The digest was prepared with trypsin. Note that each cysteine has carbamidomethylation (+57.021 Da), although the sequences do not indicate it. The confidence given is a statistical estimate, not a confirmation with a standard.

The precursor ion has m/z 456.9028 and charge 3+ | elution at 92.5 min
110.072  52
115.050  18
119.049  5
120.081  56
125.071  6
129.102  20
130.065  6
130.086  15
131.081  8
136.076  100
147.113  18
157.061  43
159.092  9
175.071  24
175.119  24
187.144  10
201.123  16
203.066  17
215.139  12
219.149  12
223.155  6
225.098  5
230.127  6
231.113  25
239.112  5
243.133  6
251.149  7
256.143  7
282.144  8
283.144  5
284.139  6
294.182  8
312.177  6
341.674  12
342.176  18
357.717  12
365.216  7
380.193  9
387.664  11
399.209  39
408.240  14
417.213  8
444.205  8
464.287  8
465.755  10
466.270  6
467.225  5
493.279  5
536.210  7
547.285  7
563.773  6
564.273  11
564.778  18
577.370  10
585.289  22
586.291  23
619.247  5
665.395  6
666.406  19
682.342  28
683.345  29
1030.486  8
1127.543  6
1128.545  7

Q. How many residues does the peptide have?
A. Length: 11 residues.

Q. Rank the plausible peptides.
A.
#1 QFYDTHLVAFK, very strong

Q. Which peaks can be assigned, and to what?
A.
* 110.072 = H immonium
* 120.081 = F immonium
* 129.102 = y1-H2O
* 130.086 = y1-NH3
* 136.076 = Y immonium
* 147.113 = y1
* 294.182 = y2
* 357.717 = y6(2+)
* 365.216 = y3
* 387.664 = b6-H2O(2+)
* 408.240 = y7(2+)
* 444.205 = b7-H2O(2+)
* 464.287 = y4
* 465.755 = y8(2+)
* 467.225 = int(DTHL)
* 536.210 = b4-H2O
* 547.285 = y9(2+)
* 577.370 = y5